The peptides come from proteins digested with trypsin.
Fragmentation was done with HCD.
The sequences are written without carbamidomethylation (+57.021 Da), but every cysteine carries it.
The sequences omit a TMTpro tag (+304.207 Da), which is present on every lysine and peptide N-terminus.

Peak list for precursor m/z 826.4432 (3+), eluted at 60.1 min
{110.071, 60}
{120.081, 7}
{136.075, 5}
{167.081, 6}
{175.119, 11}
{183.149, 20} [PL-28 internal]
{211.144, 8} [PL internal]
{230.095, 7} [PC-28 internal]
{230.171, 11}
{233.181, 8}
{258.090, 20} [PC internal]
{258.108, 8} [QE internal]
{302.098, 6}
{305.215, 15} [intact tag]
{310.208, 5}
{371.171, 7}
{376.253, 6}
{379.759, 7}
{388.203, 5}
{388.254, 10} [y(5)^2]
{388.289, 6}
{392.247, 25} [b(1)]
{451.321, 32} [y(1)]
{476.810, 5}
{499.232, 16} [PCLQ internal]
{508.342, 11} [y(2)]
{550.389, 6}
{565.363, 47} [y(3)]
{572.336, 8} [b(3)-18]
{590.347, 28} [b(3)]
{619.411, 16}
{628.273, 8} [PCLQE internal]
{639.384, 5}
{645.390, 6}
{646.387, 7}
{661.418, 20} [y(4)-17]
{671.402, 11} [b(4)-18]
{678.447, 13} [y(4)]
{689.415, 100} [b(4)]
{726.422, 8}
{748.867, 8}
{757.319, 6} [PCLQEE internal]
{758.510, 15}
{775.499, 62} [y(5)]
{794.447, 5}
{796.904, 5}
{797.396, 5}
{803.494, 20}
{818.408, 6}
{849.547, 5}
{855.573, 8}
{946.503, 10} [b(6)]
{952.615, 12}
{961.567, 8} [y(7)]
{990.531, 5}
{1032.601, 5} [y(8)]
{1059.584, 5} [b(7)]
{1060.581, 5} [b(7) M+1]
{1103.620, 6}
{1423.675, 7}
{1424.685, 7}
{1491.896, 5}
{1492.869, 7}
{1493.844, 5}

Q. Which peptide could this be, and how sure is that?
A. SPTVPCLQEEAGEPLGGK
Probability: 0.99